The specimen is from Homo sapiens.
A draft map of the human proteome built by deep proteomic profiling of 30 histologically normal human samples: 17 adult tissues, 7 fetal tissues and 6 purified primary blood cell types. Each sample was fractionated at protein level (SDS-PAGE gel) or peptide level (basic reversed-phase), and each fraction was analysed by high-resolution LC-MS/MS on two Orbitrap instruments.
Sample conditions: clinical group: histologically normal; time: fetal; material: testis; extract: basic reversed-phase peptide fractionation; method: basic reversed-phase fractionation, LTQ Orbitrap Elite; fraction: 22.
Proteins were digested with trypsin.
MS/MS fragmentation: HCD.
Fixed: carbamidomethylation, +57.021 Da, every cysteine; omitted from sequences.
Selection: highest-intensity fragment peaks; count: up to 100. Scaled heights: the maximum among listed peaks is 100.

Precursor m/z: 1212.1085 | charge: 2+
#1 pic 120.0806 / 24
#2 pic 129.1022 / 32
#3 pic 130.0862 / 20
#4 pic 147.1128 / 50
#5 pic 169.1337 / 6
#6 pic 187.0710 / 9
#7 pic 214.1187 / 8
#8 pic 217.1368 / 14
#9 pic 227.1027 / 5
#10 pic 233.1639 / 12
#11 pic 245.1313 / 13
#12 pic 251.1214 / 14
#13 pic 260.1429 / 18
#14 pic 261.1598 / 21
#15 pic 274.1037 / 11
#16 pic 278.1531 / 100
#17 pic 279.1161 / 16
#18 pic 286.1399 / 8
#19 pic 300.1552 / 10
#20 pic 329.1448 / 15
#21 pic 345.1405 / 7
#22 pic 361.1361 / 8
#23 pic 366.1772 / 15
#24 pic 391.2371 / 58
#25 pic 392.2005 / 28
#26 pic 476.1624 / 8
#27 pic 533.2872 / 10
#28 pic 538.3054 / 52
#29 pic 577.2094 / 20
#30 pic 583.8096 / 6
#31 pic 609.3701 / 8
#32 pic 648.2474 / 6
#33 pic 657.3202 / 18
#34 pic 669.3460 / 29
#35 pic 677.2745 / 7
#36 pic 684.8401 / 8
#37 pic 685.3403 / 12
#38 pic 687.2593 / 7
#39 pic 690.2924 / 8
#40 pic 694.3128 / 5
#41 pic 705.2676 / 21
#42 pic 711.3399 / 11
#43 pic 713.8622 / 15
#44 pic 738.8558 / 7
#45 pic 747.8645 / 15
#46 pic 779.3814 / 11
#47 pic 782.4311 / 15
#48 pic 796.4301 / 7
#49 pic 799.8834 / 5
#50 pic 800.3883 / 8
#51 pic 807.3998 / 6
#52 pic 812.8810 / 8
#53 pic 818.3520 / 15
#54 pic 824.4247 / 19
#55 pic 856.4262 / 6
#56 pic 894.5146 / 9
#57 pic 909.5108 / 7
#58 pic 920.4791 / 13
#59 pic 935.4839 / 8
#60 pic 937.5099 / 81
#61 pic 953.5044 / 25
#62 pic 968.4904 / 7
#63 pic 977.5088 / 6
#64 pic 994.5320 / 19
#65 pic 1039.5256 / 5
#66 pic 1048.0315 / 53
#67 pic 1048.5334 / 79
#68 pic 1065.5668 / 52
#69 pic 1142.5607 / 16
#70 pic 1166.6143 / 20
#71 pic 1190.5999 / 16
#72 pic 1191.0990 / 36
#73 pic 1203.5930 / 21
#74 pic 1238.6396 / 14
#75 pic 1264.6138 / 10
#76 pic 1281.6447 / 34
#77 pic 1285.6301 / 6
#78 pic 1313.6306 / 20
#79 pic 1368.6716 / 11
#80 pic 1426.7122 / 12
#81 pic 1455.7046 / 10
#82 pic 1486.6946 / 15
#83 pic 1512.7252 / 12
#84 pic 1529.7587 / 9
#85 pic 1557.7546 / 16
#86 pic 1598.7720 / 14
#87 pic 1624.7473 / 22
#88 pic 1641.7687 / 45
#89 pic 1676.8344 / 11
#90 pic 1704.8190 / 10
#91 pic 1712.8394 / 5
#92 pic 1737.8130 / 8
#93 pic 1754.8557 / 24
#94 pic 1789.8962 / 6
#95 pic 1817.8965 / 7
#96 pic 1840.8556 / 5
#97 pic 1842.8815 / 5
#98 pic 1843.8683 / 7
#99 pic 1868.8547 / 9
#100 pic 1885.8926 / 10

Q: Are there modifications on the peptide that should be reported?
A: Yes. The peptide carries the following: carbamylation on the N-terminus.

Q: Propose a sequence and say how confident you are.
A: [+43.0058]-GLDPERIIGATDSSGELMFLMK
Assignment confidence: 99%

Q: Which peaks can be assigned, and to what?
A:
120.0806	Imm-F
129.1022	y1-H2O
130.0862	y1-NH3
147.1128	y1
187.0710	int GE
214.1187	b2
217.1368	int LM-CO
227.1027	int PE
233.1639	int FL-CO
245.1313	int LM
251.1214	int MF-CO
260.1429	y2-H2O
261.1598	int FL
274.1037	int SGE
278.1531	y2
279.1161	int MF
300.1552	int GEL
329.1448	b3
345.1405	int GATD
361.1361	int SSGE
391.2371	y3
392.2005	int LMF
538.3054	y4
583.8096	b11(2+)
609.3701	int PERII
669.3460	y5
684.8401	b13(2+)
685.3403	b13(2+)+i
694.3128	b6-NH3
711.3399	b6
747.8645	b15-H2O(2+)
782.4311	y6
796.4301	a7
800.3883	y15(2+)
807.3998	b7-NH3
812.8810	b16-NH3(2+)
824.4247	b7
909.5108	a8
920.4791	b8-NH3
937.5099	b8
968.4904	y8
977.5088	b9-NH3
994.5320	b9
1039.5256	y19-NH3(2+)
1048.0315	y19(2+)
1048.5334	b10-NH3
1065.5668	b10
1142.5607	y10
1166.6143	b11
1203.5930	precursor-NH3(2+)
1264.6138	b12-NH3
1281.6447	b12
1368.6716	b13
1455.7046	b14
1486.6946	y14
1512.7252	b15
1624.7473	b16-NH3
1641.7687	b16
1737.8130	b17-NH3
1754.8557	b17
1868.8547	b18-NH3
1885.8926	b18

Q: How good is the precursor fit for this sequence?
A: The m/z should be 1212.1009 in theory, so the error is +6.3 ppm.